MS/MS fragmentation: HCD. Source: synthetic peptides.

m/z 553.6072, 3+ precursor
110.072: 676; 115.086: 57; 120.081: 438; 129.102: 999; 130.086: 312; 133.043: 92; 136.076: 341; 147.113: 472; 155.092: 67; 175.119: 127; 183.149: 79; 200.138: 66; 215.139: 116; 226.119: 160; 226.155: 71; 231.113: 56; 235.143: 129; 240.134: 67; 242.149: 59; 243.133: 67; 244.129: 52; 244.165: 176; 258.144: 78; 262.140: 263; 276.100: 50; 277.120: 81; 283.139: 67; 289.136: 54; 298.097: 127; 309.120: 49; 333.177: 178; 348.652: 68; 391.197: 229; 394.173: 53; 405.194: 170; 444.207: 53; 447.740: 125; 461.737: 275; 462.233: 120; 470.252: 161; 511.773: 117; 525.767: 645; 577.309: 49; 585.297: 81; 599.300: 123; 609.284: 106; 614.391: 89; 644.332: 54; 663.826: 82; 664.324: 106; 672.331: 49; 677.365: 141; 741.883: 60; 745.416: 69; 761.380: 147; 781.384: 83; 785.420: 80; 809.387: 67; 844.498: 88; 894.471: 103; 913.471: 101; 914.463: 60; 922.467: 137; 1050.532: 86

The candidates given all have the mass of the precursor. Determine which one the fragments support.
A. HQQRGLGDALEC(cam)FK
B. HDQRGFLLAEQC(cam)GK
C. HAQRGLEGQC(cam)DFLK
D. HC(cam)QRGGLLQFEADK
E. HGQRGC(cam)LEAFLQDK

D, namely HC(cam)QRGGLLQFEADK. Number of matched b and y ions: 2 for A, 2 for B, 2 for C, 15 for D and 6 for E.

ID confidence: 99%
Interpreted peaks:
mz,ion
110.072,imm. H
120.081,imm. F
129.102,y1-H2O
130.086,y1-NH3
133.043,imm. C(cam)
147.113,y1
242.149,int. LQ
244.129,y2-H2O
262.140,y2
277.120,int. FE
298.097,b2
333.177,y3
348.652,b6^2
405.194,b7^2
444.207,y4-H2O
461.737,b8^2
525.767,b9^2
599.300,b10^2
609.284,y5
663.826,b11^2
664.324,b11^2 isotope
761.380,y13^2
781.384,a7
809.387,b7
894.471,a8
922.467,b8
1050.532,b9